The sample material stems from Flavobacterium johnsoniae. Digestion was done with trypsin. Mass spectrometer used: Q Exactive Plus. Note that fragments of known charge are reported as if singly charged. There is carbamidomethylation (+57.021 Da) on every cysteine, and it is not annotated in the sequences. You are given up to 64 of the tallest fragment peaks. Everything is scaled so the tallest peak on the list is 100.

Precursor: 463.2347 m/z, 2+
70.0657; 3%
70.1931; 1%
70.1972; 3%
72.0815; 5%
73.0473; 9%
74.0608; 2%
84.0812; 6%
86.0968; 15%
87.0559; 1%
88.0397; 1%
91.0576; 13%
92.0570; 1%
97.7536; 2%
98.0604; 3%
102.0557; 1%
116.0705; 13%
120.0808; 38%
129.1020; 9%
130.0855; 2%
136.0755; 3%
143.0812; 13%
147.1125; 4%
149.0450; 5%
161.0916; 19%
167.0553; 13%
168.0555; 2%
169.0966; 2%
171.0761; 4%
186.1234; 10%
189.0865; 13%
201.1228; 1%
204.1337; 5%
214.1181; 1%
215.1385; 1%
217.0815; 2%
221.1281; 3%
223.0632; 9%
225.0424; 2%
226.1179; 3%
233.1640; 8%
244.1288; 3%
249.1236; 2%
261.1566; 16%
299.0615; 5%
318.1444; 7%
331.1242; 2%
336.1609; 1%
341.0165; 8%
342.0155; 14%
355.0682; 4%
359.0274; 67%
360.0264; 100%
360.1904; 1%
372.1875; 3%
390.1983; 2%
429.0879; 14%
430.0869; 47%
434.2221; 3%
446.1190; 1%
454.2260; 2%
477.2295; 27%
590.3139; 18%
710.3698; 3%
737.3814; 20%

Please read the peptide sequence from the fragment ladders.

Taking the precursor at m/z 463.2347 with its charge of 2+, we get a neutral mass of 924.455 Da.

y-ion series, C-terminus onward, starting at 19.018 (water plus a proton):
y1 147.1125: +128.0947 = K
y2 261.1566: +114.0441 = N
y3 390.1983: +129.0417 = E
y4 477.2295: +87.0312 = S
y5 590.3139: +113.0844 = L/I
y6 737.3814: +147.0675 = F
Subtract the last y ion from the whole peptide (MH+): 188.08 = a mass that would fit G + M, or S + T

That gives [gap 188.08]FLSENK; these steps do not settle the rest. Leu and Ile weigh the same, so both are written L.

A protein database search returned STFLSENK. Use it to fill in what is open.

Gap 188.08 -> ST (188.080)
Total: 924.455 Da calculated, 924.455 Da from the precursor.

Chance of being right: 0.99
Explained peaks:
74.0608 → imm. T
84.0812 → imm. K-NH3
86.0968 → imm. L/I
87.0559 → imm. N
102.0557 → imm. E
120.0808 → imm. F
129.1020 → y1-H2O
130.0855 → y1-NH3
147.1125 → y1
161.0916 → a2
171.0761 → b2-H2O
189.0865 → b2
244.1288 → y2-NH3
261.1566 → y2
318.1444 → b3-H2O
331.1242 → int SEN
360.1904 → y6-H2O 2+
372.1875 → y3-H2O
390.1983 → y3
454.2260 → p-H2O 2+
477.2295 → y4
590.3139 → y5
737.3814 → y6